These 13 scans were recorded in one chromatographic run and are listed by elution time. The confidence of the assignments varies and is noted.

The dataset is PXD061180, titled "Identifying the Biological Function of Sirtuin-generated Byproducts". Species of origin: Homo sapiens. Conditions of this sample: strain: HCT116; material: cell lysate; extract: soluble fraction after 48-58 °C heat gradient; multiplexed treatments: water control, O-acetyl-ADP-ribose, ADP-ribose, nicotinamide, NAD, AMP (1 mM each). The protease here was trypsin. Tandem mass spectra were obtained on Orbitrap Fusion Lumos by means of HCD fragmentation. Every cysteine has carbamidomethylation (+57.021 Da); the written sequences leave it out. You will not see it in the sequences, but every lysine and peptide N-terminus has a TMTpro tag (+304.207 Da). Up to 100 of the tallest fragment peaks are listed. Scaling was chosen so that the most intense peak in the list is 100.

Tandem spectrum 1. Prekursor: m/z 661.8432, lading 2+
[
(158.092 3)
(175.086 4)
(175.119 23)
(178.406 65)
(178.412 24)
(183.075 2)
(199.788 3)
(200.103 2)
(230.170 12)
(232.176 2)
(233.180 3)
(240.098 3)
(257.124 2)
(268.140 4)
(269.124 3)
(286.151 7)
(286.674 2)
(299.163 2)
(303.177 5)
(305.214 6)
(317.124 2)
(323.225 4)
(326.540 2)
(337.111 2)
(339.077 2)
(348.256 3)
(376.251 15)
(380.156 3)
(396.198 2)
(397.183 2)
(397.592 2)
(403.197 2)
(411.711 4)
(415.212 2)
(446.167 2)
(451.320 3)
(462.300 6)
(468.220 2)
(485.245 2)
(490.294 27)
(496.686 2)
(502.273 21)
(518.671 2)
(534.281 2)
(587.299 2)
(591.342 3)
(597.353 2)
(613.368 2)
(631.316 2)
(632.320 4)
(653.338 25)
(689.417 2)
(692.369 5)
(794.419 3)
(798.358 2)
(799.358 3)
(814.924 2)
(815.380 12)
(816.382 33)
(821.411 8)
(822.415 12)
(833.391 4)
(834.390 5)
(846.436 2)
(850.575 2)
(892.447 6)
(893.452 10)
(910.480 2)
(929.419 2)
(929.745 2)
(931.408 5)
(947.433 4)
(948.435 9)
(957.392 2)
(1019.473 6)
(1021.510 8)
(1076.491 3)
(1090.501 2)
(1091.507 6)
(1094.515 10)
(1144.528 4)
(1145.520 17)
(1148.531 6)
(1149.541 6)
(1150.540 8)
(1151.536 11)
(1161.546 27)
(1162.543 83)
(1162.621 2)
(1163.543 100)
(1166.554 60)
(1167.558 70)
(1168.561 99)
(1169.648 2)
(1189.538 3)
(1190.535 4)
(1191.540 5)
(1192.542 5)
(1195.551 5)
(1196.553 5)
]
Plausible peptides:
- ANW[+15.9949]EAQQR - 90%
Assigned peaks: 490.294 b2 | 175.119 y1 | 502.273 y4 | 376.251 b1 | 815.380 y6-H2O | 821.411 b4 | 286.151 y2-NH3 | 305.214 tag ion | 892.447 b5 | 462.300 a2 | 692.369 b3 | 303.177 y2 | 833.391 y6 | 947.433 y7 | 158.092 y1-NH3 | 348.256 a1 | 485.245 y4-NH3 | 631.316 y5 | 929.419 y7-H2O

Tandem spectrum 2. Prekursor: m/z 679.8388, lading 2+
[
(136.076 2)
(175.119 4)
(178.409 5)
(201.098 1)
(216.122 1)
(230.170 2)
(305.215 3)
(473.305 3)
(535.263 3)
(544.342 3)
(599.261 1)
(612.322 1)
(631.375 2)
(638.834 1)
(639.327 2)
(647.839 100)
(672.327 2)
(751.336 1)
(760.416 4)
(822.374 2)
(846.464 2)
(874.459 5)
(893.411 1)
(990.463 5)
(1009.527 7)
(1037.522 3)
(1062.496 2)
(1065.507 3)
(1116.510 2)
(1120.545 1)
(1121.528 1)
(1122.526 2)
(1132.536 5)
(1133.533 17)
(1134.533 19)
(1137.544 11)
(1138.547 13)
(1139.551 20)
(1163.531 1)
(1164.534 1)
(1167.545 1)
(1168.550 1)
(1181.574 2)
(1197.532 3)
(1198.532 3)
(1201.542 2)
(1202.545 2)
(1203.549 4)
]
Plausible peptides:
- PAASENYM[+15.9949]R - 90%
Assigned peaks: 647.839 precursor-CH4SO^2+ | 1009.527 a7 | 874.459 b6 | 175.119 y1 | 760.416 b5 | 544.342 b3 | 535.263 y4-CH4SO | 305.215 tag ion | 1037.522 b7 | 473.305 b2 | 136.076 imm Y | 822.374 y7-CH4SO | 846.464 a6 | 631.375 b4 | 893.411 y8-CH4SO | 751.336 y6-CH4SO | 599.261 y4

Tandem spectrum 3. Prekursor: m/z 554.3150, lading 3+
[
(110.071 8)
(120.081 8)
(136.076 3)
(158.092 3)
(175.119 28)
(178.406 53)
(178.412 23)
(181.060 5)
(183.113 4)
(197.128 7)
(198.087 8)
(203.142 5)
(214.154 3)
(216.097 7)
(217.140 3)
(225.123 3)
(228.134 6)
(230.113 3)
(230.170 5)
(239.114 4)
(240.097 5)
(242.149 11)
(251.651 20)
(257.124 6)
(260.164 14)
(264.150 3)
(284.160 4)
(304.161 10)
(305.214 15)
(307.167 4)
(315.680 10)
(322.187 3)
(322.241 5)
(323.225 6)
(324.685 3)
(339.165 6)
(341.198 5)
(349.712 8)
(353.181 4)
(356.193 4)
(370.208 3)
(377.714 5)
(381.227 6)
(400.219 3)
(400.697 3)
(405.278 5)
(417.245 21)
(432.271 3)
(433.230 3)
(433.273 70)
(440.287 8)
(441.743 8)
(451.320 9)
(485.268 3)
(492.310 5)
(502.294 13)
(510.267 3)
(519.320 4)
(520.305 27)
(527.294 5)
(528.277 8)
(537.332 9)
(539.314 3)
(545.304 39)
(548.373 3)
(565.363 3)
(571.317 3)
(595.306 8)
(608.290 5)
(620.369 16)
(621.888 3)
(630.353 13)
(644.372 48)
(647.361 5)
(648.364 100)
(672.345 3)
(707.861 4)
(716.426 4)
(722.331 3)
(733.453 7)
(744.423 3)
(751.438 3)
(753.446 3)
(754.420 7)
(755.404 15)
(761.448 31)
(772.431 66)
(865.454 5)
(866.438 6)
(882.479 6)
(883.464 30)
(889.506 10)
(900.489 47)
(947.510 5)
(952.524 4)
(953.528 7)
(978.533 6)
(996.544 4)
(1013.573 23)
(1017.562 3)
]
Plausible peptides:
- QSQLQQVQLER - 99%
Assigned peaks: 648.364 b3 | 433.273 b1 | 772.431 y6 | 644.372 y5 | 900.489 y7 | 545.304 y4 | 761.448 b4 | 883.464 y7-NH3 | 175.119 y1 | 520.305 b2 | 1013.573 y8 | 417.245 y3 | 620.369 a3 | 755.404 y6-NH3 | 305.214 tag ion | 630.353 b3-H2O | 502.294 b2-H2O | 242.149 QL internal | 304.161 y2 | 889.506 b5 | 528.277 y4-NH3 | 441.743 y7-H2O^2+ | 198.087 SQ-H2O internal | 754.420 y6-H2O | 216.097 SQ internal | 733.453 a4 | 228.134 QV internal | 882.479 y7-H2O | 257.124 QQ internal | 492.310 a2 | 377.714 y6-H2O^2+ | 527.294 y4-H2O | 405.278 a1 | 996.544 y8-NH3 | 356.193 QQV internal | 214.154 QL-CO internal | 370.208 QLQ internal | 400.219 y3-NH3 | 264.150 y4-H2O^2+ | 1017.562 b6 | 158.092 y1-NH3 | 571.317 y9^2+ | 744.423 b4-NH3

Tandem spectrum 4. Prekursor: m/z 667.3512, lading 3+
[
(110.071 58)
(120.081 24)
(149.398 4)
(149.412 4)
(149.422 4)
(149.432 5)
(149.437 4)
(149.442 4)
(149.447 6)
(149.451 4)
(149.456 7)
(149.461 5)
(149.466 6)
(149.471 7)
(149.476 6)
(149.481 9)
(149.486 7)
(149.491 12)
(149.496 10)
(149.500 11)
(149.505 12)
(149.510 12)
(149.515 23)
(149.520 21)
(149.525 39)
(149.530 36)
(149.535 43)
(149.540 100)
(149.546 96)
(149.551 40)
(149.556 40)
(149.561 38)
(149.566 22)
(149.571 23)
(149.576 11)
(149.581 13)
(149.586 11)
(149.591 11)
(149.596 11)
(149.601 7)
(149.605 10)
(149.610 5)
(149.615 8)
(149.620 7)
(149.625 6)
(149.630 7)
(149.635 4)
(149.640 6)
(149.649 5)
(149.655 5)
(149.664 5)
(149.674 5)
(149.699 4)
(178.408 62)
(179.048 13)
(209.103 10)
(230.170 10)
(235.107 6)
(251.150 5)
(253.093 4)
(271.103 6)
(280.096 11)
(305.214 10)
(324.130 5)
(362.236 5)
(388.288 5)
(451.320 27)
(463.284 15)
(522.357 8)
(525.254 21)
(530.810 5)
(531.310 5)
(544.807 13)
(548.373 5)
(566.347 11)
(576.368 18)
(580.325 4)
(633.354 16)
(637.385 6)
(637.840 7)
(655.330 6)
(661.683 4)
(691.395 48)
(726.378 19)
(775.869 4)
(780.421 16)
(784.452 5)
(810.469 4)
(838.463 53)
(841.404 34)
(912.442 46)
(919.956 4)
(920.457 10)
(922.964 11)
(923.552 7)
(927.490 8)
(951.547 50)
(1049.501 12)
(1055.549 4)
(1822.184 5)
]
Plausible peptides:
- GTIN[+0.9840]FLHADCDK - 99%
Assigned peaks: 110.071 imm H | 838.463 b5 | 951.547 b6 | 691.395 b4 | 912.442 y5 | 841.404 y4 | 451.320 y1 | 120.081 imm F | 525.254 y6^2+ | 726.378 y3 | 576.368 b3 | 463.284 b2 | 544.807 b7^2+ | 1049.501 y6 | 566.347 y2 | 305.214 tag ion | 923.552 a6 | 637.840 b9^2+ | 655.330 y8^2+ | 548.373 a3 | 362.236 b1 | 324.130 HAD internal | 580.325 b8^2+ | 810.469 a5

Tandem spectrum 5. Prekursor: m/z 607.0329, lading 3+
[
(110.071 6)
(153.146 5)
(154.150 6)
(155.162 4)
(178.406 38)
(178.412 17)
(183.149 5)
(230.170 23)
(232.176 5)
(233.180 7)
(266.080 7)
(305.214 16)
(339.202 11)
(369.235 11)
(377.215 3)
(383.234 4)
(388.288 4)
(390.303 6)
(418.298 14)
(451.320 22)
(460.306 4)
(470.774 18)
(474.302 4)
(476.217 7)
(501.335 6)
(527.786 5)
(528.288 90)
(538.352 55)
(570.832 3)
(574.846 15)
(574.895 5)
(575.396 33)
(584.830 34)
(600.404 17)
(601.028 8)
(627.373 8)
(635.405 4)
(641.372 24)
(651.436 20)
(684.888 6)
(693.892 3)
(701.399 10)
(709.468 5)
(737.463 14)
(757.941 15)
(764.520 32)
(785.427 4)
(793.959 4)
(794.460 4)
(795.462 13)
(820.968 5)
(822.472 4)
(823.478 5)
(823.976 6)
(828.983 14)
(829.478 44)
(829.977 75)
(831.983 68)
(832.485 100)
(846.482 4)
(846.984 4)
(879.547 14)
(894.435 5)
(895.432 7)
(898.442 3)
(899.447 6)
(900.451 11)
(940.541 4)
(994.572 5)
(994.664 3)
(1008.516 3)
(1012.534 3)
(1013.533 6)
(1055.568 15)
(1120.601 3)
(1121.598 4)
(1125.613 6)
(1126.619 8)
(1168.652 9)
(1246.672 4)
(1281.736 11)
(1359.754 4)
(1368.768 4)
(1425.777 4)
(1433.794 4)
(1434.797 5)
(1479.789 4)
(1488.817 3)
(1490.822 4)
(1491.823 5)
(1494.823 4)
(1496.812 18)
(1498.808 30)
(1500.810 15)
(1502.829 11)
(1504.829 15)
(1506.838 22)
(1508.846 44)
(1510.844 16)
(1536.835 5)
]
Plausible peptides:
- IDFIFS[+27.9949]LLSK - 90%
Assigned peaks: 538.352 y2 | 764.520 y4 | 451.320 y1 | 651.436 y3 | 305.214 tag ion | 1055.568 b6 | 879.547 y5 | 418.298 b1 | 1281.736 b8 | 701.399 y9^2+ | 1168.652 b7 | 601.028 precursor-H2O^3+ | 390.303 a1 | 1368.768 b9 | 940.541 b5

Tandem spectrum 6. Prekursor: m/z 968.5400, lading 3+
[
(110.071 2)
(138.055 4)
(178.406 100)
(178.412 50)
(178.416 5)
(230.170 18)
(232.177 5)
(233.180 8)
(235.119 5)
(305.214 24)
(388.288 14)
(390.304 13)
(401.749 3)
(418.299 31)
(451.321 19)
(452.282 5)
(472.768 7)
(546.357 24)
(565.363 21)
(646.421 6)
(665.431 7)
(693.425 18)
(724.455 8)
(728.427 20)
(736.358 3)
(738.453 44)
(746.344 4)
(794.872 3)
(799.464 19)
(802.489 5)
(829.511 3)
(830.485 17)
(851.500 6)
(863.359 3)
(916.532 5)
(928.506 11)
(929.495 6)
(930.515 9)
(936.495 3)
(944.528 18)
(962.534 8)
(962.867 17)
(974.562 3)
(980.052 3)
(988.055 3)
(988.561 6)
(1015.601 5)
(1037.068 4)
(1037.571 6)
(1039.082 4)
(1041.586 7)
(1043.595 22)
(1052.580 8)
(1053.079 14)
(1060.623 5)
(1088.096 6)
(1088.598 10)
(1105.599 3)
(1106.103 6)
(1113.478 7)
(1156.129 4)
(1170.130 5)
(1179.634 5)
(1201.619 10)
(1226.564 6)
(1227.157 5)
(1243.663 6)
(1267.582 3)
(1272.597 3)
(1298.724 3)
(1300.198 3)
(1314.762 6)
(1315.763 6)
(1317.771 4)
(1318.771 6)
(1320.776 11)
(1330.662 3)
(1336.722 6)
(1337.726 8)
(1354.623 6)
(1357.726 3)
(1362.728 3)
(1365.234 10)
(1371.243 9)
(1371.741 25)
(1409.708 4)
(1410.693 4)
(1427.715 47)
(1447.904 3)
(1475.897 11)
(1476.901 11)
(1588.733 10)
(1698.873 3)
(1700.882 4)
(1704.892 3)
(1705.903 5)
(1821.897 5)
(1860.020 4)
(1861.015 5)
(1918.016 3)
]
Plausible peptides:
- LQFHNVKPECLEAYNK via the M+1 peak - 99%
Assigned peaks: 1427.715 y9 | 738.453 b7^2+ | 418.299 b1 | 546.357 b2 | 305.214 tag ion | 1043.595 b6 | 565.363 y2 | 728.427 y3 | 451.321 y1 | 799.464 y4 | 944.528 b5 | 693.425 b3 | 830.485 b4 | 962.867 precursor-NH3^3+ isotope | 1053.079 b12^2+ isotope | 390.304 a1 | 1476.901 b7 isotope | 928.506 y5 | 1475.897 b7 | 1201.619 y7 | 1088.598 b13^2+ isotope | 930.515 y10^2+ | 1052.580 b12^2+ | 962.534 precursor-NH3^3+ | 472.768 b5^2+ | 665.431 a3 | 1041.586 y6 | 851.500 b9^2+ | 1088.096 b13^2+ | 988.561 b11^2+ isotope | 1037.571 y12^2+ isotope | 1106.103 y13^2+ isotope | 646.421 NVK internal | 1015.601 a6 | 1170.130 y14-H2O^2+ | 802.489 a4 | 916.532 a5 | 1861.015 y10 isotope | 1410.693 y9-NH3 | 1037.068 y12^2+ | 1409.708 y9-H2O | 1860.020 y10 | 1330.662 y8 | 988.055 b11^2+ | 980.052 y11^2+ | 1447.904 a7 | 1105.599 y13^2+ | 110.071 imm H

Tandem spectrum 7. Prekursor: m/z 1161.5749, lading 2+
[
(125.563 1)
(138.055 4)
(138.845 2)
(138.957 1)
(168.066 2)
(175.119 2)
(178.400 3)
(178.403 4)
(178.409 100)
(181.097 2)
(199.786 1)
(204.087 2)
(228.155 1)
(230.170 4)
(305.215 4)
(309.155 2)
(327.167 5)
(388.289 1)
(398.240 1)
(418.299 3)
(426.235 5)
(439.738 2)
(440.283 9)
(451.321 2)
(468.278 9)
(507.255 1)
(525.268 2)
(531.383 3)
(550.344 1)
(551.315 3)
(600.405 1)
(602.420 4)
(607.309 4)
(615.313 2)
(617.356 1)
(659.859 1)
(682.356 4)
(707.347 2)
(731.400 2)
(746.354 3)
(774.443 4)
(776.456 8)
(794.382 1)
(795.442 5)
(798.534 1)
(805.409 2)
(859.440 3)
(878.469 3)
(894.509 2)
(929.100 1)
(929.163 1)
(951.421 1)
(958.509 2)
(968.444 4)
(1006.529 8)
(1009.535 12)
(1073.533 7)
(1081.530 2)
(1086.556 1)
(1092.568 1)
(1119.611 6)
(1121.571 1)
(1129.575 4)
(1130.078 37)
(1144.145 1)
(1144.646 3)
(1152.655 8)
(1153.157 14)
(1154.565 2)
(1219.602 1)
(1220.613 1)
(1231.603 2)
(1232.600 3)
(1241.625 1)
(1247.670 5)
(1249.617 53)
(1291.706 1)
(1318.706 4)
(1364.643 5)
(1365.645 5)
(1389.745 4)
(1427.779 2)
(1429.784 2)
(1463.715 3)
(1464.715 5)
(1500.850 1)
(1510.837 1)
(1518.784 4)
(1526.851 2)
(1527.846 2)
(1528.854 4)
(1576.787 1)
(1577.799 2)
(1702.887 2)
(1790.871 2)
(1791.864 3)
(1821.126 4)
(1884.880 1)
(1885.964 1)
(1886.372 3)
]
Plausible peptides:
- YM[+15.9949]MIVDPAISSSGPAGSYR - 90%
- YMM[+15.9949]IVDPAISSSGPAGSYR - 10%
Localization is not certain.
Assigned peaks for the leading candidate: 1249.617 y13 | 1009.535 b6-CH4SO | 468.278 b1 | 440.283 a1 | 1073.533 b6 | 1365.645 y14 isotope | 795.442 b4-CH4SO | 1464.715 y15 isotope | 1364.643 y14 | 305.215 tag ion | 968.444 y10 | 1129.575 precursor-CH4SO^2+ | 682.356 b3-CH4SO | 1463.715 y15 | 859.440 b4 | 1791.864 y18-CH4SO isotope | 746.354 b3 | 551.315 b2-CH4SO | 1232.600 y13-NH3 | 175.119 y1 | 615.313 b2 | 958.509 b5 | 894.509 b5-CH4SO | 1577.799 y16 isotope | 707.347 y7 | 1790.871 y18-CH4SO | 1081.530 y11 | 1231.603 y13-H2O | 1576.787 y16 | 951.421 y10-NH3 | 794.382 y8 | 1241.625 b8

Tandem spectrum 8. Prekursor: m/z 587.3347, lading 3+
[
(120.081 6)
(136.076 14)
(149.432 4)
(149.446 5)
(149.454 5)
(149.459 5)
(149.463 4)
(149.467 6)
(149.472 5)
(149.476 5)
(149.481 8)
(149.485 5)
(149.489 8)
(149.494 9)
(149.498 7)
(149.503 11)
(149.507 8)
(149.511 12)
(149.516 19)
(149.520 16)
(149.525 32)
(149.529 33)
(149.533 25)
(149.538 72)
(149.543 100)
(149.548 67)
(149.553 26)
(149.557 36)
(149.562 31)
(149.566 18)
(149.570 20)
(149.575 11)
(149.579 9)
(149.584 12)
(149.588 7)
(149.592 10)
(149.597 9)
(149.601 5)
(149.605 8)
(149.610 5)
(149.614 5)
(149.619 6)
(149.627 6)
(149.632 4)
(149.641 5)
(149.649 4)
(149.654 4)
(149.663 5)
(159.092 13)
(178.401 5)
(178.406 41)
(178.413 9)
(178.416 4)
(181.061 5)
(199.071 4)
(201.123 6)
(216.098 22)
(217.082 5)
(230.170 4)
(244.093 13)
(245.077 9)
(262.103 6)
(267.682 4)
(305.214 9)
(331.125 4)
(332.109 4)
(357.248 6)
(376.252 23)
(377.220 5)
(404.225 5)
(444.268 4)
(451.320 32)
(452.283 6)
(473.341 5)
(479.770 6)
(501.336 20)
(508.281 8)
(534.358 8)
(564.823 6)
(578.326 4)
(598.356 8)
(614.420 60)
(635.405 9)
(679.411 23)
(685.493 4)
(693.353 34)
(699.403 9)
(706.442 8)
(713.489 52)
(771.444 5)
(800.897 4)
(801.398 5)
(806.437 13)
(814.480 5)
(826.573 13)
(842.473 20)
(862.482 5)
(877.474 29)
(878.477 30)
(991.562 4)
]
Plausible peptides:
- AW[+15.9949]DIAIATM[+15.9949]K - 40%
- other - 60%
Assigned peaks: 693.353 b3 | 451.320 y1 | 878.477 b5 isotope | 877.474 b5 | 376.252 b1 | 806.437 b4 | 159.092 imm W | 305.214 tag ion | 699.403 y3 | 635.405 y3-CH4SO | 598.356 y2 | 706.442 y4-CH4SO | 534.358 y2-CH4SO | 578.326 b2

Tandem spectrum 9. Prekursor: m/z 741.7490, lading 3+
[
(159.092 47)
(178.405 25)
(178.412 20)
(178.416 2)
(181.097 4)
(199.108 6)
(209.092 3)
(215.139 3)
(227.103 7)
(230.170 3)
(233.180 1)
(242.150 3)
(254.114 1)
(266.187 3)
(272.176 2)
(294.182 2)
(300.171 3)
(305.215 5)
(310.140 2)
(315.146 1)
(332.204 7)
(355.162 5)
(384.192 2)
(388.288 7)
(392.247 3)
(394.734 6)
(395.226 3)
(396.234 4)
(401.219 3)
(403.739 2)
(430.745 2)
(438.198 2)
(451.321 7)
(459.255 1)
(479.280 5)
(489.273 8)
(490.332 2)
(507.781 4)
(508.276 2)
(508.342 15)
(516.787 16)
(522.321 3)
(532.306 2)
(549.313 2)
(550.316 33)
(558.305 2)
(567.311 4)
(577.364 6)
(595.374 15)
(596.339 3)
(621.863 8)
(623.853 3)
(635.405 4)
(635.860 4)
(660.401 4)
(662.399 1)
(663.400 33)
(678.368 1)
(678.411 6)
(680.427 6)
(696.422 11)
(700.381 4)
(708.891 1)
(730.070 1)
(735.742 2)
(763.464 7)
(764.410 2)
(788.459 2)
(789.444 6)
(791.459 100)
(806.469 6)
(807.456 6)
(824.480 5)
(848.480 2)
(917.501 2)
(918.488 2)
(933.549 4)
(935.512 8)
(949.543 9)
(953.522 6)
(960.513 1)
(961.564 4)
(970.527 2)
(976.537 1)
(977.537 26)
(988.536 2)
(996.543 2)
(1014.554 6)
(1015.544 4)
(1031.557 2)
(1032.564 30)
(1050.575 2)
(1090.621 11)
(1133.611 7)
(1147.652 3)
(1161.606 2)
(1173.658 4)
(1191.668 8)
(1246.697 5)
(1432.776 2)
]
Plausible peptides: no confident match

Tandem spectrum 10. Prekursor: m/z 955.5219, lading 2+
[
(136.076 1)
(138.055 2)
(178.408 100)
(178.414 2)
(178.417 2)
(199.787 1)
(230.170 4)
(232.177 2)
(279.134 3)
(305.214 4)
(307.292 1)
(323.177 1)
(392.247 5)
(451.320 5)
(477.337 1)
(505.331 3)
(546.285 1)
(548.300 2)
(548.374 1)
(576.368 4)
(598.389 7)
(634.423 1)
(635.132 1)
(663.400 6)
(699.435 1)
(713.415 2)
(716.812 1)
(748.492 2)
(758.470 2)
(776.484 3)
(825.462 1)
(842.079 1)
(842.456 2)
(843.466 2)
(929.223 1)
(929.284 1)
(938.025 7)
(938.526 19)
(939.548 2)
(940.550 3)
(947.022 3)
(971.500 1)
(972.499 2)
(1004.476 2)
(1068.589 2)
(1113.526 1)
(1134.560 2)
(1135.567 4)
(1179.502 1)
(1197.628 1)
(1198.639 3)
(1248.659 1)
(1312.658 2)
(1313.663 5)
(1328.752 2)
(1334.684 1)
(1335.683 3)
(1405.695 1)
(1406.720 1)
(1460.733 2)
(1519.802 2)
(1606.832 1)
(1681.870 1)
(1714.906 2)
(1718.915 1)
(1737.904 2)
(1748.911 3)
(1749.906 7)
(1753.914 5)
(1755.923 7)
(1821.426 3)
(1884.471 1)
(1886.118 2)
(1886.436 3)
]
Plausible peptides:
- SLASLYEEDFK - 99%
Assigned peaks: 598.389 y2 | 663.400 b4 | 392.247 b1 | 451.320 y1 | 305.214 tag ion | 576.368 b3 | 505.331 b2 | 940.550 b6 isotope | 776.484 b5 | 939.548 b6 | 1312.658 b9 | 713.415 y3 | 1068.589 b7 | 758.470 b5-H2O | 843.466 y4 isotope | 842.456 y4 | 1134.560 y6 | 748.492 a5 | 971.500 y5 | 136.076 imm Y | 548.374 a3 | 477.337 a2 | 1334.684 y8 | 1197.628 b8

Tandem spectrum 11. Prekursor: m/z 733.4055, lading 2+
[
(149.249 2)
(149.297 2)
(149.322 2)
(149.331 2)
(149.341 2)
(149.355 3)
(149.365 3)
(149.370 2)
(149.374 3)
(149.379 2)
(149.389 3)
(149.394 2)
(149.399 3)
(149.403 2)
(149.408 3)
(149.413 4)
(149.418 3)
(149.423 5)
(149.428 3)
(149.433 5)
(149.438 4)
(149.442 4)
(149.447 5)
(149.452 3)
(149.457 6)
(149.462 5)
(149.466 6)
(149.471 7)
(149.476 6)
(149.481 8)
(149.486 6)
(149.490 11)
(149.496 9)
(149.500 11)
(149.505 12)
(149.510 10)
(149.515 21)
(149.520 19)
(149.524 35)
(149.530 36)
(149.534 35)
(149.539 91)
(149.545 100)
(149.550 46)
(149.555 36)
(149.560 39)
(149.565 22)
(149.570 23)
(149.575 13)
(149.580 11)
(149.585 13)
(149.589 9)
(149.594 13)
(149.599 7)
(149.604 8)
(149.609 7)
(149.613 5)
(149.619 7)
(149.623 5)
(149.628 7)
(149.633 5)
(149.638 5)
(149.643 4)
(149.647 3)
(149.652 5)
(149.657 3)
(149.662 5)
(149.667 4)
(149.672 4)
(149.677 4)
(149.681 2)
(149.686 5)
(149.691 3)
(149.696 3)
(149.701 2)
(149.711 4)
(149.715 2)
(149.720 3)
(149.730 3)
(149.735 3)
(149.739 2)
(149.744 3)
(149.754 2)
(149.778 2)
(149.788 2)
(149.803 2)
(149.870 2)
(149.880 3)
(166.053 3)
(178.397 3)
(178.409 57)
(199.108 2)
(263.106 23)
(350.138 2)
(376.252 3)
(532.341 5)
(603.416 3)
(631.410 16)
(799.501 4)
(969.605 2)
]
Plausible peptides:
- AVGVPALGFSPM[+15.9949] - 40%
- other - 60%
Assigned peaks: 263.106 y2 | 631.410 b4 | 532.341 b3 | 799.501 b6 | 376.252 b1 | 603.416 a4 | 166.053 y1 | 969.605 b8 | 199.108 y2-CH4SO | 350.138 y3

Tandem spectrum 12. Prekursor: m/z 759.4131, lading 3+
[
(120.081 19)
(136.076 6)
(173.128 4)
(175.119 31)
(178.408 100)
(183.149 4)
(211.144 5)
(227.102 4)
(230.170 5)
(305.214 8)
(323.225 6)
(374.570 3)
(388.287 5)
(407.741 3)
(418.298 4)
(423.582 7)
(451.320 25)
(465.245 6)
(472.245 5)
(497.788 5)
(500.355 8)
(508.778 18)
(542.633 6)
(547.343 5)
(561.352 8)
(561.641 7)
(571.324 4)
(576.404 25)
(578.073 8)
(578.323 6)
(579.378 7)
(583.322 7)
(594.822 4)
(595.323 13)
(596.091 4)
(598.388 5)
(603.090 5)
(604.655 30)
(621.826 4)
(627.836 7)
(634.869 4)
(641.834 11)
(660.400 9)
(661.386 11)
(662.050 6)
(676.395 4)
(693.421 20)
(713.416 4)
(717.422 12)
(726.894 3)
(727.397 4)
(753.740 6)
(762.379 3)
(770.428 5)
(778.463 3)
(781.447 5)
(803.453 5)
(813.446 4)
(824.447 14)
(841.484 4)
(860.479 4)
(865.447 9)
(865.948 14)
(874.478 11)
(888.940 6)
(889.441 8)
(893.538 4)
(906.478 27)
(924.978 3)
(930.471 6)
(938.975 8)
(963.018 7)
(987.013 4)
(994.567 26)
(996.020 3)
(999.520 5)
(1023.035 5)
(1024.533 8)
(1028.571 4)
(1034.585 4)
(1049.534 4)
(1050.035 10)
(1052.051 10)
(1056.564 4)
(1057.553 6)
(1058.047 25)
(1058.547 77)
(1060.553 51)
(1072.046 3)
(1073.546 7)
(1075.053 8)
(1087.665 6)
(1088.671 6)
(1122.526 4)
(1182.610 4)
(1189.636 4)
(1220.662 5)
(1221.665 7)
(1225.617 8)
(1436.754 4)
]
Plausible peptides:
- LENYPIPEPGPNEVLLR plus a sodium ion in place of a proton (+21.982 Da), site not determined - 90%
Assigned peaks: 175.119 y1 | 994.567 y9 | 824.447 b4 | 865.948 y15^2+ isotope | 661.386 b3 | 865.447 y15^2+ | 500.355 y4 | 305.214 tag ion | 1225.617 y11-NH3 | 136.076 imm Y | 753.740 precursor-NH3^3+ | 547.343 b2 | 497.788 y9^2+ | 1034.585 b6 | 727.397 y13^2+ isotope | 418.298 b1 | 621.826 y11^2+ | 726.894 y13^2+

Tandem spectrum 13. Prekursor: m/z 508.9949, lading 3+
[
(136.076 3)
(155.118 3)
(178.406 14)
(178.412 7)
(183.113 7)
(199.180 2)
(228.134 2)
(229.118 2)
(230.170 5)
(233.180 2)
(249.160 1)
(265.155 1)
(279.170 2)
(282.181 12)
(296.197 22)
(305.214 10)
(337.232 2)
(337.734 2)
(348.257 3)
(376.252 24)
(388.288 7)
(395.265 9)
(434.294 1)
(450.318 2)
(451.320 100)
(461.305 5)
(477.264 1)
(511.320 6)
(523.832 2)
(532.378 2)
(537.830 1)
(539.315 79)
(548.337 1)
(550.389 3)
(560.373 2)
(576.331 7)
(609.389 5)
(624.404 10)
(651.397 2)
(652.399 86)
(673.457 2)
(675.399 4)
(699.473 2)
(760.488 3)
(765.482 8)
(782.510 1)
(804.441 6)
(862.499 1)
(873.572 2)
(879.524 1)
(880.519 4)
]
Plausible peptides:
- AYILN[-17.0265]LVK - 70%
- other - 30%
Assigned peaks: 451.320 y1 | 652.399 b3 | 539.315 b2 | 376.252 b1 | 305.214 tag ion | 624.404 a3 | 765.482 b4 | 511.320 a2 | 550.389 y2 | 136.076 imm Y | 760.488 y4 | 348.257 a1 | 532.378 y2-H2O | 873.572 y5 | 434.294 y1-NH3 | 862.499 b5